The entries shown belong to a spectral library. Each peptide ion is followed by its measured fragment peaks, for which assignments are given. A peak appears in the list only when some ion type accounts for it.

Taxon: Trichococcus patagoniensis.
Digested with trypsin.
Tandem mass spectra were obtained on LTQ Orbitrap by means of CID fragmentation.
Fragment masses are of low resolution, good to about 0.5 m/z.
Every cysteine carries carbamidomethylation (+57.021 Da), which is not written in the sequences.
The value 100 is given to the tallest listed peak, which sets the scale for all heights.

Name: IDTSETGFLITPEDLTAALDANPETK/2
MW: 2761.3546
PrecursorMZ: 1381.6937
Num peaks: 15
588.4 9 y5
774.5 5 y7
834.2 20 b8-NH3 or y16-H2O++
964.3 16 b9
1077.3 41 b10
1130.6 17 y11
1404.5 15 b13
1487.9 11 y14
1584.5 61 y15
1667.7 5 y16-H2O
1685.8 100 y16
1786.8 12 b17-H2O
1799.2 60 y17
1857.7 7 b18-H2O
1875.7 10 b18
Match confidence: 99%

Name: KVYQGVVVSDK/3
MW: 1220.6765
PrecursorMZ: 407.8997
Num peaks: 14
147.1 7 y1
274.1 21 y5++
288.6 10 b5++
324.1 52 y6++
329.1 5 b6-H2O++
338.1 71 b6++
349.1 16 y3
387.5 37 b7++
437.1 8 b8++
448.1 50 y4
480.9 6 b9++
547.2 100 y5 or y10++
675.3 44 b6
774.3 14 b7
Match confidence: 99%

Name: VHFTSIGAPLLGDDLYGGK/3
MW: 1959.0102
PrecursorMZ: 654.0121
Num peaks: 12
343.1 4 b6++
424.0 9 y4
455.6 4 b9++
469.3 5 y9++
512.0 19 b10++
568.7 100 b11++
574.2 27 y11++
597.2 12 b12++
767.3 5 y7
813.3 31 b8
824.2 66 y8
850.3 17 b16++
Match confidence: 99%

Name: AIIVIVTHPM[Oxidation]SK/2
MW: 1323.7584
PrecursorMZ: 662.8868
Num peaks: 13
396.9 53 b4
464.7 11 y8++
478.2 43 y4
510.1 32 b5
514.2 33 y9++
570.7 93 y10++
609.1 21 b6
615.3 53 y5
710.2 27 b7
716.3 78 y6
815.3 100 y7
928.2 36 y8
1027.2 32 y9
Match confidence: 99%